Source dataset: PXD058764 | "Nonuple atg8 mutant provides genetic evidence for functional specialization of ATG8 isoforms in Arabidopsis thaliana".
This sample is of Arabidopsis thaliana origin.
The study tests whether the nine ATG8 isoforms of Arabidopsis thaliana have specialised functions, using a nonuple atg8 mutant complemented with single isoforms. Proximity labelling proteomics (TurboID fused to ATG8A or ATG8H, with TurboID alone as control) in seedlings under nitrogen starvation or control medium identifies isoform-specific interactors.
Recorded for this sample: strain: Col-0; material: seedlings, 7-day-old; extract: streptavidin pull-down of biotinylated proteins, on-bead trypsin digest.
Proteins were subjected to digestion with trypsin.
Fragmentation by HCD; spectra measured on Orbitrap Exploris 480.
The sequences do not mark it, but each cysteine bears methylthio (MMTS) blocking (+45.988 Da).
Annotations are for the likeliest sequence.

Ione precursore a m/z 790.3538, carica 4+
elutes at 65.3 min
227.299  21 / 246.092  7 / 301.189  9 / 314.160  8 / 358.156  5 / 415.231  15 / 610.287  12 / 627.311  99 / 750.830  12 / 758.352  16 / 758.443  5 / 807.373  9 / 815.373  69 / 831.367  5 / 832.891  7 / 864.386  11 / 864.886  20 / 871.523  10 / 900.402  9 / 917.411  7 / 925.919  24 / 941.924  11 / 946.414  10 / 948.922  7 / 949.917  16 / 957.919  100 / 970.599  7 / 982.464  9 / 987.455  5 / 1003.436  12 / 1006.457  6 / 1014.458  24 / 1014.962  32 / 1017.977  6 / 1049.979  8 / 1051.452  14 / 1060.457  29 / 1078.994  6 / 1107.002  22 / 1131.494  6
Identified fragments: 246.092 -> NM internal; 301.189 -> y3; 314.160 -> y6^2; 415.231 -> y4; 610.287 -> y6-NH3; 627.311 -> y6; 750.830 -> b13^2; 758.352 -> y7; 807.373 -> b14^2; 815.373 -> y8; 864.886 -> b15^2; 900.402 -> b16^2; 946.414 -> y9; 948.922 -> b17-H2O^2; 957.919 -> b17^2; 987.455 -> b9-CH4SO; 1003.436 -> y10; 1014.458 -> b18^2; 1014.962 -> b18^2 M+1; 1049.979 -> b19^2; 1051.452 -> b9; 1060.457 -> y11; 1107.002 -> b21^2; 1131.494 -> y12
Top hit: RVNMM(+15.99)M(+15.99)GQAPHSQLDADLAGGMGMPDNGPK, 0.35; alternatively RVNM(+15.99)MM(+15.99)GQAPHSQLDADLAGGMGMPDNGPK, 0.30; alternatively RVNM(+15.99)M(+15.99)MGQAPHSQLDADLAGGMGMPDNGPK, 0.30
Neutral mass: 3157.386 Da